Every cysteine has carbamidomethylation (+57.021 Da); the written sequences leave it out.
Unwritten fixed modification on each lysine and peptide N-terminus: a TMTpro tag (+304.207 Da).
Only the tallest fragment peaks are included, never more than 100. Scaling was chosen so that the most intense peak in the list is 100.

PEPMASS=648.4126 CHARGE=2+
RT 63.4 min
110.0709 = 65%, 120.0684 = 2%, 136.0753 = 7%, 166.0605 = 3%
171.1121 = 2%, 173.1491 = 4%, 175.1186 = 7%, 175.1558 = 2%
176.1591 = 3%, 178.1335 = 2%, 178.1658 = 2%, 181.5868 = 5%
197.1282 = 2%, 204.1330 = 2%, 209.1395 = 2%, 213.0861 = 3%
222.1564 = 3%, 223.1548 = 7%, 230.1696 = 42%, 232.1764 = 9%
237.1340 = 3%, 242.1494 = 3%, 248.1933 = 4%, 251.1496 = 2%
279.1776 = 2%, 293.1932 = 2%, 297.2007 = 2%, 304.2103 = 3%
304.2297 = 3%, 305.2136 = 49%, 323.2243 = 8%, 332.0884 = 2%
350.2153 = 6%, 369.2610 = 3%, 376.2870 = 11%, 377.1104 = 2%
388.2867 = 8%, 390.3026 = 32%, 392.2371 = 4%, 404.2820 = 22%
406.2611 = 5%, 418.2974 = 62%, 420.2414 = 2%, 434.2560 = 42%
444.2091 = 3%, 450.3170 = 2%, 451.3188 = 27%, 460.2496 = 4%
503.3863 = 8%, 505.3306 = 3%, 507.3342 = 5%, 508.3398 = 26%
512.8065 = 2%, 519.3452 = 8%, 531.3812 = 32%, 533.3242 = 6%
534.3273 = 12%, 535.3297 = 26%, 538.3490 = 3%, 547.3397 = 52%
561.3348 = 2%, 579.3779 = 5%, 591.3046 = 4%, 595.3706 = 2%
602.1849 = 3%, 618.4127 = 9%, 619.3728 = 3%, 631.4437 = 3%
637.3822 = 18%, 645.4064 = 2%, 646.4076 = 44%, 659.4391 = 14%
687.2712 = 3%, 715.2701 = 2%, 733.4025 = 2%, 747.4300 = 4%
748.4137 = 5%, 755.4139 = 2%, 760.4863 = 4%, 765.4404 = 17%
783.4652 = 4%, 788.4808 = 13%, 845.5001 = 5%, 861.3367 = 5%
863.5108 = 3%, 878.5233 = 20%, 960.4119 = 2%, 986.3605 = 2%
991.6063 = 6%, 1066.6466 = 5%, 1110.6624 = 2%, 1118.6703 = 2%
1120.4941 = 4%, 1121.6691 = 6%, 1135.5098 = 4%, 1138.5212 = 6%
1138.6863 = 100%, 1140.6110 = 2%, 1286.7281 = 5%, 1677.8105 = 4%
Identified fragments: 305.2136 whole tag, 390.3026 a(1), 418.2974 b(1), 451.3188 y(1), 503.3863 a(2), 508.3398 y(2), 531.3812 b(2), 579.3779 y(3), 618.4127 a(3), 646.4076 b(3), 747.4300 y(5)-H2O, 748.4137 y(5)-NH3, 760.4863 a(5), 765.4404 y(5), 788.4808 b(5), 845.5001 b(6), 878.5233 y(6)
Interpretation: ILDAAGK
ID confidence: 99%
Modified residues: only the fixed ones; Calculated mass: 1294.8106 Da; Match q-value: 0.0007

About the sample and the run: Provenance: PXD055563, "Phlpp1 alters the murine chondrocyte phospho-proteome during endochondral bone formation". The sample was obtained from Mus musculus. Recorded for this sample: material: chondrocytes; extract: total protein (unenriched); fraction: 11. Proteolysis was carried out with trypsin. The spectra were recorded on Orbitrap Fusion Lumos.